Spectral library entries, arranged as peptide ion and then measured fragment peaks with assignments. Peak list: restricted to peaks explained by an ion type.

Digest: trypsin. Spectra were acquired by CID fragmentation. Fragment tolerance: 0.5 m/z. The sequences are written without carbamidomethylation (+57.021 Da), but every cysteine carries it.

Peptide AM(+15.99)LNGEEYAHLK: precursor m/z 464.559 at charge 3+
[946.5]=4.0 [y8]
[760.4]=9.5 [y6]
[742.5]=10.8 [y6-H2O]
[661.0]=12.6 [y11++]
[631.4]=19.8 [y5]
[587.5]=100.0 [y10++]
[578.5]=21.9 [y10-H2O++]
[530.9]=25.4 [y9++]
[485.3]=2.6 [b5-H2O]
[473.9]=4.5 [y8++]
[468.3]=7.9 [y4]
[380.8]=2.9 [y6++]
[371.9]=16.0 [y6-H2O++]
[332.3]=3.0 [b3]
[260.2]=2.7 [y2]
[219.1]=5.8 [b2]
Match confidence: 99%